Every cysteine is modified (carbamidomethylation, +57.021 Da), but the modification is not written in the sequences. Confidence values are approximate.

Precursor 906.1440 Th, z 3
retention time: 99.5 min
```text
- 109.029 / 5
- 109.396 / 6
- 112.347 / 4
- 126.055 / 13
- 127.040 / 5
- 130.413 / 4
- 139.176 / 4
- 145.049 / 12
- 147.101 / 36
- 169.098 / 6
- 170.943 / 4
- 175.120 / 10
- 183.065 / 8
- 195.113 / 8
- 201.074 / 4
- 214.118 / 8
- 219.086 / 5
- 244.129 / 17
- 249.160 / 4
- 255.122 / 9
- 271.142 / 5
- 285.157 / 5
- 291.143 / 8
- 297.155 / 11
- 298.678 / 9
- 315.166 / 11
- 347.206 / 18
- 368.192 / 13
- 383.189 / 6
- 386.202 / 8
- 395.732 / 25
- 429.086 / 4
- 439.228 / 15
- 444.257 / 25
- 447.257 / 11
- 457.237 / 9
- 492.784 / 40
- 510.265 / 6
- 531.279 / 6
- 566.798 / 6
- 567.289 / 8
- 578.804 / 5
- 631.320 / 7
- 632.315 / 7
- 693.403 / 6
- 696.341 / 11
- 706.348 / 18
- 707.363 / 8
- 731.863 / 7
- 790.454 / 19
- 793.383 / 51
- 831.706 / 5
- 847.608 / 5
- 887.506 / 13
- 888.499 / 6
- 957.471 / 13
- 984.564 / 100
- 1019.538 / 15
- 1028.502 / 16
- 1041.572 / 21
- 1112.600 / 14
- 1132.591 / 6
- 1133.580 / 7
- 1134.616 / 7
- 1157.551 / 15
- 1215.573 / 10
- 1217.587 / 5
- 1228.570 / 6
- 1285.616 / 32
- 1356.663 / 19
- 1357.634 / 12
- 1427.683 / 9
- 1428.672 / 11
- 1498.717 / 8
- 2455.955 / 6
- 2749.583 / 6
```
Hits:
#1 GLLQHQQQQAMGAAAAGAPPPPPAGVPR (prob. 0.90)
PTMs: none | Elemental formula: C118H190N38O34S | Calculated mass: 2715.4027 Da | Error: +2.7 ppm | Explained intensity: 36% | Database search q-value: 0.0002 | From protein: VWFA domain-containing protein (CHLRE_08g364300v5, A0A2K3DGS4) | Position in protein: 461-488 | Species: Chlamydomonas reinhardtii
Peak annotations: y10 at 984.564; y10^2 at 492.784; y9^2 at 444.257; y8^2 at 395.732; y8 at 790.454; y7^2 at 347.206; y9 at 887.506; internal-AGAP at 297.155; b13^2 at 696.341; y1 at 175.120; y6^2 at 298.678; internal-AAA at 214.118; b11^2 at 632.315; b14^2 at 731.863; b10 at 1132.591; b10^2 at 566.798; b9^2 at 531.279; y7 at 693.403; internal-AAAA at 285.157

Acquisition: Material from Chlamydomonas reinhardtii was analysed. Experimental condition: strain: 21gr (CC-1690, mt+); genotype: wild type; material: cilia. Enzyme: trypsin. Note that the data were acquired on Q Exactive HF with HCD fragmentation.